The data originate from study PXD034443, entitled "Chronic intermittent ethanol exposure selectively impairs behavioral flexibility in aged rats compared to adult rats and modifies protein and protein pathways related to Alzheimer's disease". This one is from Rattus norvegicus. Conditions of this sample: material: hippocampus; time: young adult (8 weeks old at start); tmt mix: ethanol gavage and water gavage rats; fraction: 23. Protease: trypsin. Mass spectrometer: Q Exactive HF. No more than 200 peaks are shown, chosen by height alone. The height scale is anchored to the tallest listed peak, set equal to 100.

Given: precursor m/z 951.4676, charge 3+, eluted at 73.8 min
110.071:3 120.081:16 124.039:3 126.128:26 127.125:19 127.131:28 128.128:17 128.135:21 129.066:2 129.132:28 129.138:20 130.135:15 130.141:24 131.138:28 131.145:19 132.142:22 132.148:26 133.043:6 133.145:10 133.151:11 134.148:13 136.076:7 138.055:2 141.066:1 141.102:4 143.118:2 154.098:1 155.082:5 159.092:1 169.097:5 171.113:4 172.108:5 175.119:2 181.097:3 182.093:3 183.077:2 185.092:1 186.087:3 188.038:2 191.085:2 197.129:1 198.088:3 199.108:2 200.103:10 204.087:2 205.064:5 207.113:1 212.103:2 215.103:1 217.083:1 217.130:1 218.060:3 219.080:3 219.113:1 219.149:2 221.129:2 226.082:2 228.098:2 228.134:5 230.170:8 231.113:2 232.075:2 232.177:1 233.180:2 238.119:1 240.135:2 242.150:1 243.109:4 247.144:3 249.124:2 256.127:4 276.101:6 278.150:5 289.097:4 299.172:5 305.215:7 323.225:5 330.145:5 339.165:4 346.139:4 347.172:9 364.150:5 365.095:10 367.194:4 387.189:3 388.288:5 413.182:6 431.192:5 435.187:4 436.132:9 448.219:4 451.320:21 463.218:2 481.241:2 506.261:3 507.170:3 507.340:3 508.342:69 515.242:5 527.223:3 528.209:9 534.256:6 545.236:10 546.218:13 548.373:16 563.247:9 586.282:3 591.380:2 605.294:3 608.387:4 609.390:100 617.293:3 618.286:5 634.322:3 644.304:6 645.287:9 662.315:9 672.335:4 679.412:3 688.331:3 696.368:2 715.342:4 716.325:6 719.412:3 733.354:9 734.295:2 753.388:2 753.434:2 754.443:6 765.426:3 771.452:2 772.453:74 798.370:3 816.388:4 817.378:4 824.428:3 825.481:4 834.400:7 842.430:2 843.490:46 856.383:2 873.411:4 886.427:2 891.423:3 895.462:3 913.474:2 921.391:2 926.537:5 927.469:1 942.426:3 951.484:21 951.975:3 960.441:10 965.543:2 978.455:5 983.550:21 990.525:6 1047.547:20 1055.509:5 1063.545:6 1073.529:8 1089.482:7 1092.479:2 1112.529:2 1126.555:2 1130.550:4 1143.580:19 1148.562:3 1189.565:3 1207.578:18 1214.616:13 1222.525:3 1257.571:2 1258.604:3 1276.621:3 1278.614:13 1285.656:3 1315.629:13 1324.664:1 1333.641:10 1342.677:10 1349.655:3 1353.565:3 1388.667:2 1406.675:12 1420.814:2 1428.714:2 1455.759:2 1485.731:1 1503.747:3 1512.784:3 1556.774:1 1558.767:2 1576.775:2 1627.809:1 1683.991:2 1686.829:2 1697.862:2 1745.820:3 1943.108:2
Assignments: 120.081 is immonium F, 126.128 is reporter, 127.125 is reporter, 127.131 is reporter, 128.128 is reporter, 128.135 is reporter, 129.066 is internal-GA, 129.132 is reporter, 129.138 is reporter, 130.135 is reporter, 130.141 is reporter, 131.138 is reporter, 131.145 is reporter, 132.142 is reporter, 132.148 is reporter, 133.043 is immonium C(cam), 133.145 is reporter, 133.151 is reporter, 134.148 is reporter, 136.076 is immonium Y, 143.118 is internal-VA-CO, 171.113 is internal-VA, 172.108 is a2, 182.093 is b2-H2O, 183.077 is b2-NH3, 186.087 is internal-GQ, 191.085 is internal-M[Oxidation]A-CO, 200.103 is b2, 205.064 is internal-GM[Oxidation], 215.103 is internal-DV, 217.083 is internal-TD, 218.060 is internal-C[Carbamidomethyl]G, 219.080 is internal-M[Oxidation]A, 219.113 is internal-AF, 221.129 is internal-FT-CO, 228.134 is internal-GLG, 231.113 is internal-FT-H2O, 232.075 is internal-AC[Carbamidomethyl], 242.150 is internal-LGA, 243.109 is internal-GQG, 249.124 is internal-FT, 276.101 is internal-GM[Oxidation]A, 289.097 is internal-AC[Carbamidomethyl]G, 299.172 is internal-LGQ, 305.215 is intact tag, 330.145 is b3-NH3, 346.139 is internal-FTD-H2O, 347.172 is b3, 364.150 is internal-FTD, 365.095 is internal-C[Carbamidomethyl]GM[Oxidation], 387.189 is internal-TDVA, 431.192 is b4-NH3, 435.187 is internal-AFTD, 436.132 is internal-AC[Carbamidomethyl]GM[Oxidation], 448.219 is b4, 451.320 is y1, 463.218 is internal-FTDV, 508.342 is y2, 545.236 is b5-H2O, 546.218 is b5-NH3, 563.247 is b5, 591.380 is y3-H2O, 609.390 is y3, 634.322 is a6, 644.304 is b6-H2O, 645.287 is b6-NH3, 662.315 is b6, 715.342 is b7-H2O, 716.325 is b7-NH3, 733.354 is b7, 754.443 is y4-H2O, 772.453 is y4, 816.388 is b8-H2O, 817.378 is b8-NH3, 825.481 is y5-H2O, 834.400 is b8, 843.490 is y5, 873.411 is b9-H2O, 891.423 is b9, 960.441 is b10-H2O, 978.455 is b10, 983.550 is y7-CH4SO, 990.525 is y6, 1047.547 is y7, 1073.529 is b11-H2O, 1130.550 is b12-H2O, 1143.580 is y8-CH4SO, 1148.562 is b12, 1189.565 is y8-H2O, 1207.578 is y8, 1214.616 is y9-CH4SO, 1258.604 is b13-H2O, 1276.621 is b13, 1278.614 is y9, 1285.656 is y10-CH4SO, 1315.629 is b14-H2O, 1333.641 is b14, 1342.677 is y11-CH4SO, 1349.655 is y10, 1388.667 is y11-H2O, 1406.675 is y11, 1428.714 is b15-H2O, 1455.759 is y12-CH4SO, 1485.731 is b16-H2O, 1503.747 is b16, 1512.784 is y13-CH4SO, 1556.774 is b17-H2O, 1558.767 is y13-H2O, 1576.775 is y13, 1627.809 is b18-H2O, 1686.829 is y14-H2O, 1697.862 is y15-CH4SO
Suggested sequence: QAFTDVATGSLGQGLGAAC[Carbamidomethyl]GM[Oxidation]AYTGK[TMTpro]
Confidence: 99%
Modified residues: carbamidomethylation on C19, oxidation on M21 and a TMTpro tag on K26
Formula: C115[13C]7H195N31[15N]2O41S2
Calculated monoisotopic mass: 2851.3805 Da
Explained intensity: 80%
Bonds covered: 23 of 25
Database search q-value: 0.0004
Taxon: Rattus norvegicus
Observed mass: 2851.381 Da